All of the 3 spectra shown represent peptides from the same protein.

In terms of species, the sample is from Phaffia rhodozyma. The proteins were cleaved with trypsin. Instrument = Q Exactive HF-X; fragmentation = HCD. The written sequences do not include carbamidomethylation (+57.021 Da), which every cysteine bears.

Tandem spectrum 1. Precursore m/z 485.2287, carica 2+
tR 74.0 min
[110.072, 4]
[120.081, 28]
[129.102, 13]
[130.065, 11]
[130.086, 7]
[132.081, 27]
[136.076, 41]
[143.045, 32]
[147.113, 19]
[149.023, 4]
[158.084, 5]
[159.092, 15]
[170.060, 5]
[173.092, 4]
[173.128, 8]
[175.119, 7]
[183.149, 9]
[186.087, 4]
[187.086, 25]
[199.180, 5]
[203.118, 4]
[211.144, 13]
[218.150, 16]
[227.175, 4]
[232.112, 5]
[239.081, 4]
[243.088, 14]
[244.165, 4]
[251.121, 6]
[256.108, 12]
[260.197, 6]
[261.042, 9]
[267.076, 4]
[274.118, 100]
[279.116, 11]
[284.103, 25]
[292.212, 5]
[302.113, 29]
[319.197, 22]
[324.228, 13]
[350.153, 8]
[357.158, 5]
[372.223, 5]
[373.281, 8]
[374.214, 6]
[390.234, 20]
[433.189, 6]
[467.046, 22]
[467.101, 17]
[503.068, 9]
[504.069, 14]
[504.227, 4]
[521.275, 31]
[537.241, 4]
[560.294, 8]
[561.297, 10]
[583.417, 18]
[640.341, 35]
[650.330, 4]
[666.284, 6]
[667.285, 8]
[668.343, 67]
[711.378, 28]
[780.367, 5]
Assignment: DWFMATAK
Conf.: confident
Runners-up: none found
Ions assigned:
274.118 a2
668.343 y6
521.275 y5
302.113 b2
120.081 imm. F
284.103 b2-H2O
319.197 y3
390.234 y4
147.113 y1
218.150 y2
159.092 imm. W
129.102 y1-H2O
279.116 internal FM
350.153 internal FMA
130.086 y1-NH3
251.121 internal FM-CO
372.223 y4-H2O
650.330 y6-H2O
173.092 internal AT

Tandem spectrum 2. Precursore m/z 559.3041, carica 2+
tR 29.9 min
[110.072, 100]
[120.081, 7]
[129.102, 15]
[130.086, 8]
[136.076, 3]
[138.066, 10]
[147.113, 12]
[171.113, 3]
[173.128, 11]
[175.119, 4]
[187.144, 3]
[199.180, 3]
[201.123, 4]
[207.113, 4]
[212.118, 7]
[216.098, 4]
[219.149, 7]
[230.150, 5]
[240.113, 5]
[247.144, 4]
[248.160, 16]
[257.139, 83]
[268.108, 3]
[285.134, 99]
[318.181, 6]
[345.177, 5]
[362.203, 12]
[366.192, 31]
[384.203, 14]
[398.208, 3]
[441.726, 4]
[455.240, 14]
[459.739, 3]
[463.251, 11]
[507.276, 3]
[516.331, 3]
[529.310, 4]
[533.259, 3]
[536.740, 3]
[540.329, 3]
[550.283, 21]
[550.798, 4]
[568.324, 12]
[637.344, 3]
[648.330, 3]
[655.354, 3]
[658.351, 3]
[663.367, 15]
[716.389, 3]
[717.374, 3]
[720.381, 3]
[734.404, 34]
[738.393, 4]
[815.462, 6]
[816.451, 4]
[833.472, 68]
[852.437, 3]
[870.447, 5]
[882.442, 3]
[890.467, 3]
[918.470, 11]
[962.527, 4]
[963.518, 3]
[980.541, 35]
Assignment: HFVALSTNTK
Conf.: confident
Runners-up: none found
Ions assigned:
110.072 imm. H
285.134 b2
257.139 a2
833.472 y8
980.541 y9
734.404 y7
366.192 b3-H2O
550.283 y5
248.160 y2
129.102 y1-H2O
663.367 y6
384.203 b3
455.240 b4
147.113 y1
568.324 b5
362.203 y3
463.251 y4
173.128 internal LS-CO
130.086 y1-NH3
219.149 internal FV-CO
120.081 imm. F
318.181 internal FVA
815.462 y8-H2O
345.177 y3-NH3
870.447 b8
230.150 y2-H2O
216.098 internal TN
201.123 internal LS
738.393 b7-H2O
816.451 y8-NH3
247.144 internal FV
962.527 y9-H2O
655.354 b6
717.374 y7-NH3
637.344 b6-H2O
171.113 internal VA
540.329 a5
963.518 y9-NH3
852.437 b8-H2O
716.389 y7-H2O
533.259 y5-NH3

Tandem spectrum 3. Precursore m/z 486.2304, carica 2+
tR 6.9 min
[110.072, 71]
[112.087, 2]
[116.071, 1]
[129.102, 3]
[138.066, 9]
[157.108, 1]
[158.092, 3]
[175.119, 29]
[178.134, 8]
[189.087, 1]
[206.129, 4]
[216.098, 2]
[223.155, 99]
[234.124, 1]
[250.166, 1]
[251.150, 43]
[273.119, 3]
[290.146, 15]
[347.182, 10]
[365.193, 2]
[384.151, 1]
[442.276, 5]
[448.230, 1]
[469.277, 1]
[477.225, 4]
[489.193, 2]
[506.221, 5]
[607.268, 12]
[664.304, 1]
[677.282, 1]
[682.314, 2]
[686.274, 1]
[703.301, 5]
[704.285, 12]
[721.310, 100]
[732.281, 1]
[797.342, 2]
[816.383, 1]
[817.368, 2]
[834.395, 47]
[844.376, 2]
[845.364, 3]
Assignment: HINTSEDR
Conf.: confident
Runners-up: none found
Ions assigned:
721.310 y6
223.155 a2
110.072 imm. H
834.395 y7
251.150 b2
175.119 y1
290.146 y2
607.268 y5
704.285 y6-NH3
347.182 b3-H2O
703.301 y6-H2O
506.221 y4
477.225 p-H2O^2
273.119 y2-NH3
158.092 y1-NH3
797.342 b7
216.098 internal NT
682.314 b6
817.368 y7-NH3
489.193 y4-NH3
112.087 imm. R-NH3
365.193 b3
816.383 y7-H2O
664.304 b6-H2O
189.087 internal TS
157.108 y1-H2O
448.230 b4-H2O

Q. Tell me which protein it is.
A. Glucose-6-phosphate isomerase (A0A0F7SSV6).

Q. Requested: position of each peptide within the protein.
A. HINTSEDR (95-102), DWFMATAK (230-237), HFVALSTNTK (245-254).

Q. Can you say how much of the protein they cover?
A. They account for 26 of the protein's 553 residues (5%).